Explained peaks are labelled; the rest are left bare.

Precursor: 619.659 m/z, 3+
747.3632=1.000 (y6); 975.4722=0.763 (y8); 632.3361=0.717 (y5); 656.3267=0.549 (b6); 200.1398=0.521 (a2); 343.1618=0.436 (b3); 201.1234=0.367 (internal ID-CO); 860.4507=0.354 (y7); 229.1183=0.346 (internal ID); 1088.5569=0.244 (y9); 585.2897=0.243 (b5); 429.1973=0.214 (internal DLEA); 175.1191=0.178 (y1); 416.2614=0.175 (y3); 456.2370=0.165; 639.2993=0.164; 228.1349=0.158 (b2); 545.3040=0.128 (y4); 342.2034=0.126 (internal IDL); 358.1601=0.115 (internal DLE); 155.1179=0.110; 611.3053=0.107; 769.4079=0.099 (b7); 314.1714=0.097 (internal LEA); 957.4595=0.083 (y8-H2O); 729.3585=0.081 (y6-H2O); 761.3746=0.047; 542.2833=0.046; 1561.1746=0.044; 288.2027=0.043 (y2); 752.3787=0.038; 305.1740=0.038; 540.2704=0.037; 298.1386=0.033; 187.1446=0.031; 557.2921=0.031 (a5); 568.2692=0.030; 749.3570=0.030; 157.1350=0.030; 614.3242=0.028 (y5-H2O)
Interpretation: [Carbamidomethyl]-GIDLEALLDLDSEQLR
Reliability: more likely than not

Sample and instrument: Sample organism: Verticillium dahliae JR2. Experimental condition: strain: JR2; material: mycelium; medium: simulated xylem medium; time: 2 days; extract: GFP pull-down eluate. Proteolysis was carried out with trypsin. Spectra from Q Exactive HF. The software merged each recognised isotope cluster into one peak at charge 1.